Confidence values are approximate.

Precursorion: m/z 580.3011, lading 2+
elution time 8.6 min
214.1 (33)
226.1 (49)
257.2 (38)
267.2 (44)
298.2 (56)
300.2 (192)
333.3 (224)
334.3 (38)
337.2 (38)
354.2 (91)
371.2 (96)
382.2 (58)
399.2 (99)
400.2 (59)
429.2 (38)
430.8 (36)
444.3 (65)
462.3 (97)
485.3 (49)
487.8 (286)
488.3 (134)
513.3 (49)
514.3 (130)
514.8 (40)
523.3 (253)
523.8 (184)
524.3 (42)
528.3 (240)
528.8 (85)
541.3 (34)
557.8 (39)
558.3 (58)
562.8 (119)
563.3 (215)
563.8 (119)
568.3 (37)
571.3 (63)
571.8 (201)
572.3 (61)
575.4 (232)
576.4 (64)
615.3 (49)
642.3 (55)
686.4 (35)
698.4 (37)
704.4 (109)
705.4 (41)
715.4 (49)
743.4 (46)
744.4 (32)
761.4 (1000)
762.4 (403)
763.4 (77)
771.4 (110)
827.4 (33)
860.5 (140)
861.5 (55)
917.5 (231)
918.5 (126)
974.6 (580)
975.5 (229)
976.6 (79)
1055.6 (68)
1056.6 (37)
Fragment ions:
- 333.3: y2 +K(+58.01)K
- 462.3: y3 +E
- 575.4: y4 +L
- 704.4: y5 +E
- 761.4: y6 +G
- 860.5: y7 +V
- 430.8: y7 2+
- 917.5: y8 +G
- 974.6: y9 +G
- 487.8: y9 2+
- 523.3: y10 2+ +A
- 300.2: b4
- 399.2: b5 +V
- 698.4: b8 +GEL
- 827.4: b9 +E
- 444.3: y3-H2O
- 558.3: y4-NH3
- 686.4: y5-H2O
- 743.4: y6-H2O
- 514.3: y10-H2O 2+
- 226.1: b3-NH3
- 382.2: b5-NH3
- 568.3: b7-NH3
- 371.2: a5
- 571.3: p-H2O 2+
- 576.4: y4 13C
- 705.4: y5 13C
- 762.4: y6 13C
- 861.5: y7 13C
- 918.5: y8 13C
- 975.5: y9 13C
Likeliest peptide: NAGGVGELEK(+58.01)K - 0.70
Precursor neutral mass: 1158.588 Da

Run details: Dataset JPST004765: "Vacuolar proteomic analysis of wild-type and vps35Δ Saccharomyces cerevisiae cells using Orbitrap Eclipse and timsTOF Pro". Organism of origin: Saccharomyces cerevisiae. Experimental condition: strain: BY4741; material: isolated vacuoles; genotype: vps35 deletion; time: stationary phase. The digesting enzyme was trypsin. Fragments were measured at unit resolution, so match them within 0.5 m/z.